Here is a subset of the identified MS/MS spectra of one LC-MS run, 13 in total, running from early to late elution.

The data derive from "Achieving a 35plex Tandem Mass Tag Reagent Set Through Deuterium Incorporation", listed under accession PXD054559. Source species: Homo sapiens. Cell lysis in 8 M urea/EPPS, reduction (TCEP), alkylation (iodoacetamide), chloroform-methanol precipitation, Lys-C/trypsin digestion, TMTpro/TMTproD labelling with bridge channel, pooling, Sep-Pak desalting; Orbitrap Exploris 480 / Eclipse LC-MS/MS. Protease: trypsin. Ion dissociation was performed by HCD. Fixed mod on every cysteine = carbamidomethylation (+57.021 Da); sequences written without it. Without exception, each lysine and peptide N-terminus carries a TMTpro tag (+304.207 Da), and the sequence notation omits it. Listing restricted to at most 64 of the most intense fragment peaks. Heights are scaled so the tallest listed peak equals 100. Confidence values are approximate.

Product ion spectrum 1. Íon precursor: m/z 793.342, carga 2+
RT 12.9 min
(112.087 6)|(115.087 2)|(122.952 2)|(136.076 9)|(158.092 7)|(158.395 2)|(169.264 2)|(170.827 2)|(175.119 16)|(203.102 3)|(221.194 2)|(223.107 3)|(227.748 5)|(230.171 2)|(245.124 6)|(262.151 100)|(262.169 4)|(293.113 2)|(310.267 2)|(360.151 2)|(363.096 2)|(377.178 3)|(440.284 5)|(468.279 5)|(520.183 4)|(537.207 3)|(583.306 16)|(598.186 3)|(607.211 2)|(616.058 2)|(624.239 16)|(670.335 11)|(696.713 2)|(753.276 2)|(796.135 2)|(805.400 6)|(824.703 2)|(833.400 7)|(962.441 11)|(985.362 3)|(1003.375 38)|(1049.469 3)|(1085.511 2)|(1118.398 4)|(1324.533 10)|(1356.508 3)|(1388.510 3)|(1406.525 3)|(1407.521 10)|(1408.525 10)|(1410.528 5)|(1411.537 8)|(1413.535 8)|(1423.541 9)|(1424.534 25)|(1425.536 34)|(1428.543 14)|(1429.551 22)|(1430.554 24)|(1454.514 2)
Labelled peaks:
  262.151 y2
  1003.375 y8
  583.306 b2
  175.119 y1
  624.239 y5
  962.441 b5
  670.335 b3
  1324.533 b8
  136.076 imm(Y)
  158.092 y1-17
  833.400 b4
  245.124 y2-17
  112.087 imm(R-17)
  805.400 a4
  468.279 b1
  440.284 a1
  1118.398 y9
  520.183 y4-17
  1049.469 b6
  377.178 y3
  537.207 y4
  985.362 y8-18
  293.113 internal-YE
  753.276 y6
  607.211 y5-17
  360.151 y3-17
  363.096 internal-SCD
Best match: YDSYESCDSR
Estimated confidence: near certain
Next best: none close

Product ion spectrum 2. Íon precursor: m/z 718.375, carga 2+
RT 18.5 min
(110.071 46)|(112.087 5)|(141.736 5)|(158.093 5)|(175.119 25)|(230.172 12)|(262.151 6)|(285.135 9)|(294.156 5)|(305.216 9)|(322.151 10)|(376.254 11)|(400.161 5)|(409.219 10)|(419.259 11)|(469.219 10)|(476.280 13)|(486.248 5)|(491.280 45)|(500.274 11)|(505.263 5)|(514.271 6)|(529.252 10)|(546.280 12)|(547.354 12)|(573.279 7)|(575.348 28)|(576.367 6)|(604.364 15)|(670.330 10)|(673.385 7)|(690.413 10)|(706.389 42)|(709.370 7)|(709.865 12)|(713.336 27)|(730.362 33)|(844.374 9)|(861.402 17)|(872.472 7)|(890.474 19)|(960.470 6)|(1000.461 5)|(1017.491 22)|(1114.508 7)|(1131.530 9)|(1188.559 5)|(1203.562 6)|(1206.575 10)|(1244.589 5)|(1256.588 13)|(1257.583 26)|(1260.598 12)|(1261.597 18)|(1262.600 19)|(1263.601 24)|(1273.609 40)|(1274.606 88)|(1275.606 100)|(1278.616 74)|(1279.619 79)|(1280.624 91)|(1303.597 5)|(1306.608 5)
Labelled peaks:
  110.071 imm(H)
  706.389 b4
  730.362 y6
  575.348 b3
  713.336 y6-17
  175.119 y1
  1017.491 y9
  890.474 b6
  861.402 y7
  476.280 b2
  709.865 precursor-17^2
  547.354 a3
  546.280 y4
  419.259 b1
  409.219 y3
  469.219 internal-PSHF
  529.252 y4-17
  322.151 internal-PSH
  305.216 cleaved tag
  844.374 y7-17
  709.370 precursor-18^2
  872.472 b6-18
  262.151 y2
  960.470 y8
  514.271 b7^2
  1000.461 y9-17
  505.263 b7-18^2
  112.087 imm(R-17)
  158.093 y1-17
Best match: NGVMPSHFSR
Estimated confidence: near certain
Next best: none close

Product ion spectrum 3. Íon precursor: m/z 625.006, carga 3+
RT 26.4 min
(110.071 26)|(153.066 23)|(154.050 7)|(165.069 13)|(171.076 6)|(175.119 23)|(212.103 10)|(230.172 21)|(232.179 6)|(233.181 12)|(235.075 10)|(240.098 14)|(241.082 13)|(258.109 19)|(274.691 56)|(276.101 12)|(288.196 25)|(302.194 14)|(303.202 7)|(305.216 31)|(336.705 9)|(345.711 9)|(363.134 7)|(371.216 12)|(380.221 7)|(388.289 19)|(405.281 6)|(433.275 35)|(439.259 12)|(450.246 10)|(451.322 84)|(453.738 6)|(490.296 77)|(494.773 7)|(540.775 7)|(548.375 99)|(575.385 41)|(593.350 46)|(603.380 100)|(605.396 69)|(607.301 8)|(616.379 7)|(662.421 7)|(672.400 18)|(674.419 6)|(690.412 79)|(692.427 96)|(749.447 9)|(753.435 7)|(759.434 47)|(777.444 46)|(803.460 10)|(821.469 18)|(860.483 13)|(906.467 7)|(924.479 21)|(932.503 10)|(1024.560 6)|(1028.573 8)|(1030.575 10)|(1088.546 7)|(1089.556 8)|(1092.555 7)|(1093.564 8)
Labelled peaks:
  603.380 b3
  548.375 y2
  692.427 y4
  451.322 y1
  690.412 b4
  490.296 b2
  605.396 y3
  274.691 y2^2
  759.434 b5-18
  777.444 b5
  575.385 a3
  433.275 b1
  305.216 cleaved tag
  924.479 b6
  258.109 internal-QE
  821.469 y5
  672.400 b4-18
  240.098 internal-QE-18
  860.483 b6-64
  276.101 internal-M(ox)Q
  235.075 internal-SM(ox)
  803.460 y5-18
  932.503 y6-17
  749.447 a5
  906.467 b6-18
  363.134 internal-SM(ox)Q
  662.421 a4
  303.202 y3^2
  674.419 y4-18
  405.281 a1
Best match: QGISSM(ox)QESGPK
Estimated confidence: near certain
Next best: none close

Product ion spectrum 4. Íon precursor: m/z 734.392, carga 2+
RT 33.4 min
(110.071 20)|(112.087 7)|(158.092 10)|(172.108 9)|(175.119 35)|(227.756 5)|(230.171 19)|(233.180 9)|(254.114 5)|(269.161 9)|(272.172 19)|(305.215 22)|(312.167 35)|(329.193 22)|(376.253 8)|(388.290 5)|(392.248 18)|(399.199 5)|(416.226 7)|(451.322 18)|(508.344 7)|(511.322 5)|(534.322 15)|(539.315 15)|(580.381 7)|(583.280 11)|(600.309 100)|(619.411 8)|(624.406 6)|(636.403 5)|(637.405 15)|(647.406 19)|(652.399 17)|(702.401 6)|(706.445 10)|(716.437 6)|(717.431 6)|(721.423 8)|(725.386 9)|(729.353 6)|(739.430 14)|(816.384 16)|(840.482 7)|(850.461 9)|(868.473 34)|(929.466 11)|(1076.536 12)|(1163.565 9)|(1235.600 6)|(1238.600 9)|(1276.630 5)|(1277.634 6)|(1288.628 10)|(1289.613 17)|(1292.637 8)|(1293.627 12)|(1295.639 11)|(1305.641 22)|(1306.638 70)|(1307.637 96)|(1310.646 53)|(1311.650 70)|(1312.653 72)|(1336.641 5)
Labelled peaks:
  600.309 y6
  175.119 y1
  312.167 y3-17
  868.473 b5
  329.193 y3
  305.215 cleaved tag
  392.248 b1
  652.399 b3
  816.384 y8
  539.315 b2
  739.430 b4
  1076.536 y10
  583.280 y6-17
  929.466 y9
  158.092 y1-17
  725.386 precursor-18^2
  850.461 b5-18
  721.423 b4-18
  112.087 imm(R-17)
  416.226 y4
  840.482 a5
  729.353 y7
  624.406 a3
  511.322 a2
  399.199 y4-17
Best match: SFLSEPSSPGR
Estimated confidence: near certain
Next best: none close

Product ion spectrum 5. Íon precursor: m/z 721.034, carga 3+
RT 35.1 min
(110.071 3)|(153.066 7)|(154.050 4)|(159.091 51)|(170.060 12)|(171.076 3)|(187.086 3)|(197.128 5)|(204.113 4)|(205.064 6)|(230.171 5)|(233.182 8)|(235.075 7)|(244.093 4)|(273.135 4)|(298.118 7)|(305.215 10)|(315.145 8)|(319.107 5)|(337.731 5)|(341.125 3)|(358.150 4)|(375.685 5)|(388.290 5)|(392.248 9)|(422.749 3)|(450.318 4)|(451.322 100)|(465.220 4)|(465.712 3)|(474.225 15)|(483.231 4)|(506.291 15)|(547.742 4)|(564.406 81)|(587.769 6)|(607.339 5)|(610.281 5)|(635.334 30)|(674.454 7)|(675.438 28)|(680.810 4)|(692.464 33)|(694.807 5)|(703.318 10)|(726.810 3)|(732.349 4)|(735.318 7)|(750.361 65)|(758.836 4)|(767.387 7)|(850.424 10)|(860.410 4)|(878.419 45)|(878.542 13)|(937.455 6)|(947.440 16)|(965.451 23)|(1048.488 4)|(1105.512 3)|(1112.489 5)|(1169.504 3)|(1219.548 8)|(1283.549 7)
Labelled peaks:
  451.322 y1
  564.406 y2
  750.361 b4
  159.091 imm(W)
  878.419 b5
  692.464 y3
  635.334 b3
  675.438 y3-17
  965.451 b6
  947.440 b6-18
  506.291 b2
  878.542 y4
  850.424 a5
  305.215 cleaved tag
  392.248 b1
  315.145 internal-WQ
  1219.548 b9-64
  1283.549 b9
  235.075 internal-SM(ox)
  674.454 y3-18
  205.064 internal-M(ox)G
  937.455 a6
  607.339 a3
  319.107 internal-M(ox)GN
  1112.489 b7
  1048.488 b7-64
  358.150 internal-GNW
  244.093 internal-NE
  732.349 b4-18
  860.410 b5-18
  1105.512 b8-64
  1169.504 b8
Best match: SNEDQSM(ox)GNWQIK
Estimated confidence: near certain
Next best: none close

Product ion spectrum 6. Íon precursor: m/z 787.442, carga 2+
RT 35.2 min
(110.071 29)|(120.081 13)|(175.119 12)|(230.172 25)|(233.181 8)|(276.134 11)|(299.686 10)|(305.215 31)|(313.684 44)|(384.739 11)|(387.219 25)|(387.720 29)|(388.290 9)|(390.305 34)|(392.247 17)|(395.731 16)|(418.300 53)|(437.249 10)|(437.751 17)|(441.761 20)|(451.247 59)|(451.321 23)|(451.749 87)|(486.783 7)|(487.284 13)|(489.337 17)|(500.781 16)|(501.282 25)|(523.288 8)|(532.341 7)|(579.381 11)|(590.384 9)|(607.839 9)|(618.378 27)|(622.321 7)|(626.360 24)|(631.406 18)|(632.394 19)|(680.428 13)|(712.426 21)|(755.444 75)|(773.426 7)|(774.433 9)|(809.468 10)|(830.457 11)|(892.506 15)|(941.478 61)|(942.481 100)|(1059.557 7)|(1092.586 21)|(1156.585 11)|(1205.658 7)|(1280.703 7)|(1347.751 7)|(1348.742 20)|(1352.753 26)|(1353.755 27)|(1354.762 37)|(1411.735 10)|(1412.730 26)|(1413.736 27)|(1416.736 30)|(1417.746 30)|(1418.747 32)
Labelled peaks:
  755.444 precursor-64^2
  418.300 b1
  390.305 a1
  305.215 cleaved tag
  618.378 b3
  451.321 y1
  1092.586 y7-64
  489.337 b2
  892.506 y5-64
  680.428 y3
  830.457 b5-64
  1156.585 y7
  579.381 y2
  809.468 y4
  590.384 a3
Best match: IAEM(ox)ETQK
Estimated confidence: very likely
Next best: none close

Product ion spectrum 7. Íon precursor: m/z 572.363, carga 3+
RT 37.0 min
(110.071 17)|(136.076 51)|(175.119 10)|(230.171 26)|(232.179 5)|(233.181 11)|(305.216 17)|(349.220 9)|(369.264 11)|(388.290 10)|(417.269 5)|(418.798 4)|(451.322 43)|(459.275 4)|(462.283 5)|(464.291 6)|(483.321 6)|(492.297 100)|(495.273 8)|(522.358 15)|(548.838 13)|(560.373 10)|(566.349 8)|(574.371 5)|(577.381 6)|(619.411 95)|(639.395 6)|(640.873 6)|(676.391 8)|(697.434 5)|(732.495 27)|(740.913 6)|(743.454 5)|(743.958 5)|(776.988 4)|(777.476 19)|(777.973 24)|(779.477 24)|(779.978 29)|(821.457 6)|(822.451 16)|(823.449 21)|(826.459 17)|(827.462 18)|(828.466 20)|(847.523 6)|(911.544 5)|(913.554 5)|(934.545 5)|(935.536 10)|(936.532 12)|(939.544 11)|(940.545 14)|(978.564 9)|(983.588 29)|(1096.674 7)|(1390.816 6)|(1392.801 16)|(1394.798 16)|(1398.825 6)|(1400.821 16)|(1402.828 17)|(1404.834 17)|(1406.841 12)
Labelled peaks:
  492.297 b3^2
  619.411 y3
  451.322 y1
  983.588 b3
  732.495 y4
  305.216 cleaved tag
  522.358 y2
  548.838 b4^2
  369.264 b1^2
  978.564 y6
  1096.674 b4
  847.523 y5
Best match: KMDIPAK
Estimated confidence: near certain
Next best: none close

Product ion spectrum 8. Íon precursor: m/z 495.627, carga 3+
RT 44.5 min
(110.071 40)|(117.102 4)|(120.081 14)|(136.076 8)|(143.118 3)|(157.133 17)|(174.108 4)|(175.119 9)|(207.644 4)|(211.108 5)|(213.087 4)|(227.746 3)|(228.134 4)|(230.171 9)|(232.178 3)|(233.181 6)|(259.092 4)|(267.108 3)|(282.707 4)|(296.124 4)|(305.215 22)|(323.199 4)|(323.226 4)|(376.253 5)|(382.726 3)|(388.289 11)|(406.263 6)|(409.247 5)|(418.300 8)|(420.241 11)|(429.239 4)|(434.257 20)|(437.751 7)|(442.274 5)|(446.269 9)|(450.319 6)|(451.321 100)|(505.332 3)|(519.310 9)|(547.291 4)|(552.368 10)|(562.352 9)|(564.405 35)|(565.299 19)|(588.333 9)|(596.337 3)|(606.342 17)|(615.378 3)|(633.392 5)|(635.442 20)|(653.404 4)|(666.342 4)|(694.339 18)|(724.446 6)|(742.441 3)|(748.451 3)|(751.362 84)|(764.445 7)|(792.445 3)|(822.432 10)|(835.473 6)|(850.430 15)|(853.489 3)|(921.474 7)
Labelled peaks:
  451.321 y1
  751.362 b4
  564.405 y2
  305.215 cleaved tag
  635.442 y3
  434.257 b1
  565.299 b2
  694.339 b3
  850.430 b5
  822.432 a5
  921.474 b6
  406.263 a1
  228.134 internal-GVA
  547.291 b2-18
  666.342 a3
  282.707 y2^2
Best match: EMEGVALK
Estimated confidence: near certain
Next best: none close

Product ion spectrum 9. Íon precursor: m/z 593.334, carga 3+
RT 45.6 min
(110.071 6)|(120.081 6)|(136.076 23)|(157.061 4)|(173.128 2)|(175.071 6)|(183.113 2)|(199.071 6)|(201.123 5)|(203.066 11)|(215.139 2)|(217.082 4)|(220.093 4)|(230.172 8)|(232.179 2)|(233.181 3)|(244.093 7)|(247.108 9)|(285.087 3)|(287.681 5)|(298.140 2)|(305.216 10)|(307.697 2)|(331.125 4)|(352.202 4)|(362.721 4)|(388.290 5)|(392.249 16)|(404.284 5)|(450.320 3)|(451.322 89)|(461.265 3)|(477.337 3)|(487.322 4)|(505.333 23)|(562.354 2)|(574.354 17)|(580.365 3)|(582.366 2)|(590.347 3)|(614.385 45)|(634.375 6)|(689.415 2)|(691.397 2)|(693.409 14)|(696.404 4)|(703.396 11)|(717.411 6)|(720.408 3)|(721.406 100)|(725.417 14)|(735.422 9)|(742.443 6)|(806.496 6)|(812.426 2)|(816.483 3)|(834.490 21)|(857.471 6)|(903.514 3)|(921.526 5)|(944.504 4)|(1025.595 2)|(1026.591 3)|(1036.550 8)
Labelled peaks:
  721.406 b4
  451.322 y1
  614.385 y2
  505.333 b2
  136.076 imm(Y)
  834.490 b5
  574.354 b3-18
  392.249 b1
  725.417 y3-17
  693.409 a4
  703.396 b4-18
  203.066 internal-SD
  305.216 cleaved tag
  1036.550 b7
  244.093 internal-DQ
  199.071 internal-SE-18
  742.443 y3
  806.496 a5
  857.471 y4
  175.071 internal-SD-28
  921.526 b6
  201.123 internal-IS
  487.322 b2-18
  217.082 internal-SE
  944.504 y5
  331.125 internal-SDQ
  477.337 a2
  903.514 b6-18
  816.483 b5-18
  183.113 internal-IS-18
  307.697 y2^2
  173.128 internal-IS-28
Best match: SISELSDQYK
Estimated confidence: near certain
Next best: none close

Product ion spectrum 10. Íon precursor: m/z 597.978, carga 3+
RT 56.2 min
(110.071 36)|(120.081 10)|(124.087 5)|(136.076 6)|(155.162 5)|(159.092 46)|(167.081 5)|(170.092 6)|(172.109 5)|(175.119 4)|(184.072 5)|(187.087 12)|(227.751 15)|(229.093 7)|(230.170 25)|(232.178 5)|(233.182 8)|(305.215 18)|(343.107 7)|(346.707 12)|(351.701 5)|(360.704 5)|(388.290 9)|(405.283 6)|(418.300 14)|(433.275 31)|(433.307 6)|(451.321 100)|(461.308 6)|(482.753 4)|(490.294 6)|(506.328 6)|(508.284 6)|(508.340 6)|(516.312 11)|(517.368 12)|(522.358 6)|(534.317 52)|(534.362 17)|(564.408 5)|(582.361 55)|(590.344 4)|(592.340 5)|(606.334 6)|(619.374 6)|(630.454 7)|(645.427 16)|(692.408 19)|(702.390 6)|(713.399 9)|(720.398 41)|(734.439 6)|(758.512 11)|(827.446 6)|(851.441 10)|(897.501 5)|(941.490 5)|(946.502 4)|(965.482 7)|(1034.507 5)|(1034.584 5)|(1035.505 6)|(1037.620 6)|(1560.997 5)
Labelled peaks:
  451.321 y1
  582.361 y2
  534.317 b2
  159.092 imm(W)
  720.398 b3
  433.275 b1
  692.408 a3
  305.215 cleaved tag
  516.312 b2-18
  851.441 b4
  713.399 y3
  229.093 internal-NN
  965.482 b5
  702.390 b3-18
  827.446 y4
  433.307 y1-18
  405.283 a1
  506.328 a2
  941.490 y5
Best match: QTWMNNMMK
Estimated confidence: near certain
Next best: none close

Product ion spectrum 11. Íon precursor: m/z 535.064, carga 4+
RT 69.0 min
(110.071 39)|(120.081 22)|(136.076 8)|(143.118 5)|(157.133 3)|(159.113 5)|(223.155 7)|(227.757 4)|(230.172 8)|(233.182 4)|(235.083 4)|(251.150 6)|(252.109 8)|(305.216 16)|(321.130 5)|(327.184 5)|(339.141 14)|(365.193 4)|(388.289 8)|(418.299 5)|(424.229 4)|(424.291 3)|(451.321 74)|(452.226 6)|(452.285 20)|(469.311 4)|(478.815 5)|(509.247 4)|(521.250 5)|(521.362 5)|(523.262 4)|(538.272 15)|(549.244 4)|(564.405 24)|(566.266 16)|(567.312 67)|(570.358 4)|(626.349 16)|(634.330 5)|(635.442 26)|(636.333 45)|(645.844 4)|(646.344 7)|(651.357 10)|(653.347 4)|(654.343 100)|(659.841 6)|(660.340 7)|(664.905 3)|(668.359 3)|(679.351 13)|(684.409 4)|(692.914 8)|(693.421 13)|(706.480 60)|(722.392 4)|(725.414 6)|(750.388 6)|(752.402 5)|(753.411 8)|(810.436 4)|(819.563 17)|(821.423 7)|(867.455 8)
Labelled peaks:
  654.343 b3
  451.321 y1
  567.312 b2
  706.480 y4
  636.333 b3-18
  110.071 imm(H)
  635.442 y3
  564.405 y2
  120.081 imm(F)
  452.285 b1
  819.563 y5
  305.216 cleaved tag
  626.349 a3
  339.141 internal-SNH
  693.421 y11^2+i
  252.109 internal-NH
  692.914 y11^2
  753.411 b4
  867.455 b6
  223.155 internal-HI-28
  660.340 b10^2+i
  452.226 internal-LSNH
  659.841 b10^2
  725.414 a4
  251.150 internal-HI
  478.815 y6^2
  321.130 internal-SNH-18
  684.409 y11-17^2
  365.193 internal-NHI
  810.436 b5
  424.291 a1
Best match: FDSVGGLSNHIAALK
Estimated confidence: near certain
Next best: none close

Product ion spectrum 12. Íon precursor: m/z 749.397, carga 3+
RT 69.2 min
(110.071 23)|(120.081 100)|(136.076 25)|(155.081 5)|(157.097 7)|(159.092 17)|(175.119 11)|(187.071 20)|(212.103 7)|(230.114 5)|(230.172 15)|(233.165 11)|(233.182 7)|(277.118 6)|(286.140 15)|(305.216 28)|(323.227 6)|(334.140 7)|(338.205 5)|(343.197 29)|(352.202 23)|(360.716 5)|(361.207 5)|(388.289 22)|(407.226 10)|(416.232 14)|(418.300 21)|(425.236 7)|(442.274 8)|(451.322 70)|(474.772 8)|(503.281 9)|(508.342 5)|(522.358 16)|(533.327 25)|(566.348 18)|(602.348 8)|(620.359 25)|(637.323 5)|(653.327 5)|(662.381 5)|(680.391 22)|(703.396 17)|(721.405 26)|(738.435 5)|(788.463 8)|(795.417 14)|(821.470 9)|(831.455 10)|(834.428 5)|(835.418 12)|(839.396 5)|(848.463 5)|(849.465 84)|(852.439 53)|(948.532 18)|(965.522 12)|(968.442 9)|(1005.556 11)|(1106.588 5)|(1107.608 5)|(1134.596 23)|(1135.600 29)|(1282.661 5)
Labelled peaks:
  120.081 imm(F)
  849.465 b5
  451.322 y1
  852.439 y5
  1135.600 b8+i
  305.216 cleaved tag
  721.405 b4
  533.327 b2
  620.359 b3
  1134.596 b8
  680.391 y3
  418.300 b1
  187.071 internal-GE
  948.532 b6
  566.348 y2
  703.396 b4-18
  286.140 internal-VGE
  795.417 y4
  965.522 y6
  835.418 y5-17
  1005.556 b7
  831.455 b5-18
  821.470 a5
  602.348 b3-18
  334.140 internal-GEF
  157.097 internal-VG
  212.103 internal-TQ-18
  277.118 internal-EF
  662.381 y3-18
  230.114 internal-TQ
  834.428 y5-18
Best match: LDSTQVGEFLGDNDK
Estimated confidence: near certain
Next best: none close

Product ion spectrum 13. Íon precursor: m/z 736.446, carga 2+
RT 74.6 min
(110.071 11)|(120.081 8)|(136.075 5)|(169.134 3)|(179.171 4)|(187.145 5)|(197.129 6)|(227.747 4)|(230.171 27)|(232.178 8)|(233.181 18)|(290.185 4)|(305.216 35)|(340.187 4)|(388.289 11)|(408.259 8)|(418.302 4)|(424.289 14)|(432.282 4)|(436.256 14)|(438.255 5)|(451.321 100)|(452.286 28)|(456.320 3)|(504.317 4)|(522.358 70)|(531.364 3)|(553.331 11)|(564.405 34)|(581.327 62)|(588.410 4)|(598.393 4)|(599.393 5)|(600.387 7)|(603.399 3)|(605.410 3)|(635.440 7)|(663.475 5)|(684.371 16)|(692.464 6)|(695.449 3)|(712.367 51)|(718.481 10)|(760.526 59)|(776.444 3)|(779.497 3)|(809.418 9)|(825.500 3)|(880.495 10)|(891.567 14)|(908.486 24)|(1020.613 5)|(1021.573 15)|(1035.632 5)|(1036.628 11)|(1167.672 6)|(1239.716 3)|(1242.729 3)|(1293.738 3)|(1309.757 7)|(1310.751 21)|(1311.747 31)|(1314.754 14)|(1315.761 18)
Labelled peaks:
  451.321 y1
  581.327 b2
  760.526 y4
  712.367 b3
  305.216 cleaved tag
  564.405 y2
  452.286 b1
  908.486 b5
  684.371 a3
  1021.573 b6
  424.289 a1
  891.567 y5
  553.331 a2
  880.495 a5
  809.418 b4
  120.081 imm(F)
  197.129 internal-PV
  1020.613 y6
  663.475 y3
  169.134 internal-PV-28
Best match: FEMPVLK
Estimated confidence: near certain
Next best: none close